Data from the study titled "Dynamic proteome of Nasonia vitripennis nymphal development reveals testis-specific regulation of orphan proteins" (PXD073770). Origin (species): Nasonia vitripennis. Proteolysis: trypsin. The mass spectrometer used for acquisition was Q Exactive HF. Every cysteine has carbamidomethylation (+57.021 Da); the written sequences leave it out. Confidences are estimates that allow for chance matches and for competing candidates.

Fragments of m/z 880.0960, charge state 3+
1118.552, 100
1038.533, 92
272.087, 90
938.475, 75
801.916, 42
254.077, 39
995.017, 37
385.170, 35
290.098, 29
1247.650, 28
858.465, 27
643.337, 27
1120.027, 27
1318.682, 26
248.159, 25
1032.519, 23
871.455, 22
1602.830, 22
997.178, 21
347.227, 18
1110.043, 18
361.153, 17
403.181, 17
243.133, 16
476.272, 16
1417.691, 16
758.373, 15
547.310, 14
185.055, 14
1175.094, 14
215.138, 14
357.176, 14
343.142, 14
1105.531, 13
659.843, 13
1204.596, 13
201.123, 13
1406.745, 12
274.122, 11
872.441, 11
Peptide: DSSLCSLCIGNLASKDEQLAEVTK (confident)
Molecular formula: C108H184N30O42S2; Calculated mass: 2637.2626 Da; Error: +1.4 ppm; Intensity explained: 76%; Bonds covered: 14 of 23; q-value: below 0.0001; Source protein: Transferrin (A0A7M7QMN1); Position in protein: 552-575; Taxon: Nasonia vitripennis
Peak annotations: 248.159 = y2 | 347.227 = y3 | 476.272 = y4 | 547.310 = y5 | 1032.519 = y9 | 1247.650 = y11 | 1318.682 = y12 | 659.843 = y12²⁺ | 1602.830 = y15 | 801.916 = y15²⁺ | 858.465 = y16²⁺ | 938.475 = y17²⁺ | 995.017 = y18²⁺ | 1038.533 = y19²⁺ | 1118.552 = y20²⁺ | 1175.094 = y21²⁺ | 290.098 = b3 | 403.181 = b4 | 1110.043 = y20-NH3²⁺ | 185.055 = b2-H2O | 272.087 = b3-H2O | 385.170 = b4-H2O | 201.123 = internal SL | 274.122 = internal LC | 343.142 = internal SLC-H2O | 361.153 = internal SLC